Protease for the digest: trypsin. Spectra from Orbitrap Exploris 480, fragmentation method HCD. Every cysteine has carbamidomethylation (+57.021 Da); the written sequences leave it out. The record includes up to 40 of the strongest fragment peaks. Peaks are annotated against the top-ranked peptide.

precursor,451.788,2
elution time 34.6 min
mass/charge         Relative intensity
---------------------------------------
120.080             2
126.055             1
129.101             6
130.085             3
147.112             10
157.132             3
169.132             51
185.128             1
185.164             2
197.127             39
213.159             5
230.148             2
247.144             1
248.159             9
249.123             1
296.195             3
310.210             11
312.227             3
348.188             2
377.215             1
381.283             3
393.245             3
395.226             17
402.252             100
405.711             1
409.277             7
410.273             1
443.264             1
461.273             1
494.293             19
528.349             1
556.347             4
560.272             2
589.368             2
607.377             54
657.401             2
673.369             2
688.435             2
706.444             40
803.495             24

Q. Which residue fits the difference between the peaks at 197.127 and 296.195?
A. A gap of 99.068 fits valine (V), residue mass 99.068.

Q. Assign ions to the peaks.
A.
ion	m/z
y1	147.112
y2	248.159
y3	395.226
y4	494.293
y5	607.377
y6	706.444
y7	803.495
y7²⁺	402.252
b2	197.127
b3	296.195
b4	409.277
y1-H2O	129.101
y1-NH3	130.085
y2-H2O	230.148
y3-H2O	377.215
y5-H2O	589.368
y6-H2O	688.435
y7-H2O²⁺	393.245
a2	169.132
a4	381.283
internal VI-CO	185.164
internal VI	213.159
internal VF	247.144
internal FT	249.123
internal PVI	310.210
internal VIV	312.227
internal VFT	348.188
internal IVFT	461.273
internal PVIVF	556.347
Imm-F	120.080

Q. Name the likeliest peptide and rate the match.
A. VPVIVFTK (very high, 99%)

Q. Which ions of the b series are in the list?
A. b2, b3 and b4.

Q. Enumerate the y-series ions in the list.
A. y1, y2, y3, y4, y5, y6 and y7.